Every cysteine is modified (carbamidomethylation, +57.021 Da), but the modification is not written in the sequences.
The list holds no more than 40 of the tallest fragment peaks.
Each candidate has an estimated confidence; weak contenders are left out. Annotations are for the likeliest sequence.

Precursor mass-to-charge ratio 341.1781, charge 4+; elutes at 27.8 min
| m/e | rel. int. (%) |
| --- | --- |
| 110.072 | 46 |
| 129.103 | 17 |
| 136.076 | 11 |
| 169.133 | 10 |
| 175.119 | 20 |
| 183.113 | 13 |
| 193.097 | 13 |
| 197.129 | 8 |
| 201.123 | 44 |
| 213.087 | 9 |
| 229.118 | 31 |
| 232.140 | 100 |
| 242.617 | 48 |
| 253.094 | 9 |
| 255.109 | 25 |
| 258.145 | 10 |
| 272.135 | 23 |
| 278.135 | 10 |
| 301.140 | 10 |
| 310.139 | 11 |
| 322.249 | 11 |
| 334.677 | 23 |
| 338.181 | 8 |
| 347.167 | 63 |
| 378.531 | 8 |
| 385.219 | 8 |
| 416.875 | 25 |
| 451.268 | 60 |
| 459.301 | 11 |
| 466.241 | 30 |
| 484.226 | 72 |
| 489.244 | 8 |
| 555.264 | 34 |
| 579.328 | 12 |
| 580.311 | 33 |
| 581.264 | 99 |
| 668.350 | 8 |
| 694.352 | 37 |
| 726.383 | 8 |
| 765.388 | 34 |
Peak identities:
110.072	Imm-H
175.119	y1
201.123	a2
213.087	int. PD
229.118	b2
232.140	y2
242.617	y4++
253.094	int. HD
272.135	int. DR
278.135	y5++
310.139	int. PPD
334.677	y6++
347.167	y3
378.531	y10+++
385.219	b3
416.875	y11+++
466.241	int. DRPP
484.226	y4
489.244	y9++
555.264	y5
579.328	b5
668.350	y6
694.352	b6
Hits: {"LDRPPDLAHDGR": "secure, 99%"}
Modifications: none; Formula: C57H92N20O19; Precursor mass error: -1.1 ppm; Share of listed intensity explained: 64%; Backbone bonds with an ion: 10 of 11; Order not shown by the fragments: none

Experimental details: Taxonomy: Homo sapiens. Fragmentation was done with HCD.